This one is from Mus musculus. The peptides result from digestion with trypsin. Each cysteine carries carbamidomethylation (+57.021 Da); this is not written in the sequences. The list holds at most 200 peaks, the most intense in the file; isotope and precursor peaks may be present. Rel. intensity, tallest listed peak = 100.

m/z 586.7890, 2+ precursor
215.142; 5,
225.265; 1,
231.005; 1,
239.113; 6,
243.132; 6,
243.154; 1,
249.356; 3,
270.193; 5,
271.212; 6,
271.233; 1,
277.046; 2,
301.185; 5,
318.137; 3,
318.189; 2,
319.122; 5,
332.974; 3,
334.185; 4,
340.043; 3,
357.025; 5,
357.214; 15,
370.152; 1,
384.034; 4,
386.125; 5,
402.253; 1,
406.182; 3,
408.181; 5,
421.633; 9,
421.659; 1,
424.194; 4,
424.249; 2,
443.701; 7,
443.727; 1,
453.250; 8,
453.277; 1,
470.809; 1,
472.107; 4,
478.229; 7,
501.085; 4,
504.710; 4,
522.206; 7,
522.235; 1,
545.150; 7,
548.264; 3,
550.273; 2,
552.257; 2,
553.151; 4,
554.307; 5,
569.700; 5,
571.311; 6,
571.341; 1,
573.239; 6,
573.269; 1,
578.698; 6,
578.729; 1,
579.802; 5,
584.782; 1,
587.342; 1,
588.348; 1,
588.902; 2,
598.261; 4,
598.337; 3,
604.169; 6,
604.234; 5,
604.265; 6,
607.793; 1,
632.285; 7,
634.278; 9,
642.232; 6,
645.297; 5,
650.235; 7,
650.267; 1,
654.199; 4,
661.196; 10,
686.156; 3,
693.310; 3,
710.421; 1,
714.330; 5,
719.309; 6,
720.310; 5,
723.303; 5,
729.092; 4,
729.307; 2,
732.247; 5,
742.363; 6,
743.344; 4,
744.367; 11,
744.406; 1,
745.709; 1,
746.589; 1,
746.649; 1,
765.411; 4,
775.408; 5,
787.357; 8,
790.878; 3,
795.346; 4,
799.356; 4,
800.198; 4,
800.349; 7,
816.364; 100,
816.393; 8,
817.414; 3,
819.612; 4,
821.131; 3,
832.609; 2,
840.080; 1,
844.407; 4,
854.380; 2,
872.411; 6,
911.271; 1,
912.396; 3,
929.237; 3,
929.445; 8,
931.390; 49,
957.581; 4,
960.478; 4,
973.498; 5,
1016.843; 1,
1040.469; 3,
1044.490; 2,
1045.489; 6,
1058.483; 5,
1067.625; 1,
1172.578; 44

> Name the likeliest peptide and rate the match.
- KLDPSPEACR (prob. 99%)

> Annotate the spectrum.
406.182 = y3; 632.285 = y5; 719.309 = y6; 816.364 = y7; 931.390 = y8; 1044.490 = y9; 357.214 = b3; 799.356 = y7-NH3; 720.310 = y6 M+1

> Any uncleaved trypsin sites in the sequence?
Cleavage was missed after K1, for a total of 1.